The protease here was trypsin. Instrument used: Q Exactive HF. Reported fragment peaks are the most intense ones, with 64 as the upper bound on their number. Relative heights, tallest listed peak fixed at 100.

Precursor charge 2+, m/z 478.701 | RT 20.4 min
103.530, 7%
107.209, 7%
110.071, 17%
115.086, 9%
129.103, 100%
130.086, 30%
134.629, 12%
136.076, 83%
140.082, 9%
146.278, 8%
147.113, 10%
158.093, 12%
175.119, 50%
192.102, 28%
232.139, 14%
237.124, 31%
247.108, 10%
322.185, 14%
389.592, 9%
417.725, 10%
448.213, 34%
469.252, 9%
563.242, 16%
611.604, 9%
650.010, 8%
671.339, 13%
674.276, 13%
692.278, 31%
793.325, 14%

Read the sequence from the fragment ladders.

At charge 2+, a precursor m/z of 478.701 gives a neutral mass of 955.387 Da.

From a start of water plus a proton (19.018), the y ions read from the C-terminal end:
y1 175.119: +156.101 = R
y2 232.139: +57.020 = G
y4 448.213: +216.074 = a gap consistent with D + T, or E + S
y5 563.242: +115.029 = D
y6 692.278: +129.036 = E
y7 793.325: +101.047 = T
Between the last y ion and the whole peptide (MH+): 163.07 = Y

Result: YTED<gap 216.074>GR, incomplete where a mass is shown.

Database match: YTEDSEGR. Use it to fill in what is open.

216.074 = SE (calculated 216.075)
Calculated mass 955.388 Da; observed 955.387 Da.

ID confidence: 99%
Marked peaks:
Imm-Y 136.076
y1 175.119
y4 448.213
a2 237.124
y6 692.278
y5 563.242
y7 793.325
y2 232.139
y6-H2O 674.276
y1-NH3 158.093
b2-H2O 247.108